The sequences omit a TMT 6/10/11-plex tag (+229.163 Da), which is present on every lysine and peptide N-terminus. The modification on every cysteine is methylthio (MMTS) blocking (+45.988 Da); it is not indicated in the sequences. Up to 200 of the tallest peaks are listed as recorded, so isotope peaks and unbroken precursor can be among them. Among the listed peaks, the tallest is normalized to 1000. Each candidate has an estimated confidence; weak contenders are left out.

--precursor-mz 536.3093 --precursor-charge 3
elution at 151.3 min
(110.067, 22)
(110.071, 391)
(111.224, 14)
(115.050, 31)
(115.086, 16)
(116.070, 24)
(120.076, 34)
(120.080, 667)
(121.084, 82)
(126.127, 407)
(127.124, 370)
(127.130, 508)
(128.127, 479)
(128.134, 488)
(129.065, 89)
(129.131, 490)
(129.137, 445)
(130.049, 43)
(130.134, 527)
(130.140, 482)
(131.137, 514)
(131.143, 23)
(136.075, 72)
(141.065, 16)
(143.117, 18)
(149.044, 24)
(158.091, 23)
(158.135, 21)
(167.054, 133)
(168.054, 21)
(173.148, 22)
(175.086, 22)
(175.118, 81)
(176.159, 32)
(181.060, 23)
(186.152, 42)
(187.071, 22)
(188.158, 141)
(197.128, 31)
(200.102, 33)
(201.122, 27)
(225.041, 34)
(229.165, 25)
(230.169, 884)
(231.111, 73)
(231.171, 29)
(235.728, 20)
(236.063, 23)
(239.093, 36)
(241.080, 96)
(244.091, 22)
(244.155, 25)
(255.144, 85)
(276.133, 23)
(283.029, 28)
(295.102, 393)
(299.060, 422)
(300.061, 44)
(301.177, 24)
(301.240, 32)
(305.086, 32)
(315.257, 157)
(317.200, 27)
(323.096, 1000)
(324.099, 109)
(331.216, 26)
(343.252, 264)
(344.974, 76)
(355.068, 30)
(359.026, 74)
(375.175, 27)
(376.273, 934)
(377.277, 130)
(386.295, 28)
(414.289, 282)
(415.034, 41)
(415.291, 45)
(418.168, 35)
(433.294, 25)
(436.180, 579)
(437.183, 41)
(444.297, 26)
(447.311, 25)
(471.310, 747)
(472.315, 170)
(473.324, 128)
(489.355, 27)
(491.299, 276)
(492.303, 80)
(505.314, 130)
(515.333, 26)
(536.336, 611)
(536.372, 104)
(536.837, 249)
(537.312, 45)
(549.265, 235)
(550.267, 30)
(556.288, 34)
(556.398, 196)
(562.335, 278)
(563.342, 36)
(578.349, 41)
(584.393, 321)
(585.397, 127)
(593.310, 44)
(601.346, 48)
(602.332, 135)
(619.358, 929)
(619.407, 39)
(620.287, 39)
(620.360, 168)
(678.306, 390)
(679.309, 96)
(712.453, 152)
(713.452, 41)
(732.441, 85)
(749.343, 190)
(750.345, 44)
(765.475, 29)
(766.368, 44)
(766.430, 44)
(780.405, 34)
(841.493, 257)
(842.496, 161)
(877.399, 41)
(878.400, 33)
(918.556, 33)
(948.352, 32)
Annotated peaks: 120.080 imm F, 121.084 imm F 13C, 126.127 tag reporter, 127.124 tag reporter, 127.130 tag reporter, 128.127 tag reporter, 128.134 tag reporter, 129.065 internal-AG, 129.131 tag reporter, 129.137 tag reporter, 130.134 tag reporter, 130.140 tag reporter, 131.137 tag reporter, 131.143 tag reporter, 230.169 whole tag, 231.171 whole tag 13C, 244.091 internal-QD, 276.133 internal-FQ, 301.177 y3-H2O^2, 315.257 a1, 343.252 b1, 376.273 y1, 377.277 y1 13C, 386.295 a2, 414.289 b2, 415.291 b2 13C, 471.310 b3, 472.315 b3 13C, 491.299 y2, 492.303 y2 13C, 556.398 a4, 584.393 b4, 585.397 b4 13C, 601.346 y3-H2O, 602.332 y3-NH3, 619.358 y3, 620.360 y3 13C, 712.453 b5, 713.452 b5 13C, 766.430 y4, 841.493 b6, 842.496 b6 13C
Plausible peptides:
1. LAGIQEFQDK: very strong
Mods: only the fixed ones | Chemical formula: C67[13C]8H121N15[15N]2O21 | Precursor mass error: -4.4 ppm | Share of listed intensity explained: 60%

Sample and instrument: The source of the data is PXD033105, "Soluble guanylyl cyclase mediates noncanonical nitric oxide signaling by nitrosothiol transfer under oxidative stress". The study's record names Mus musculus and Rattus norvegicus. The sample was digested using trypsin. Acquisition was done on Q Exactive HF.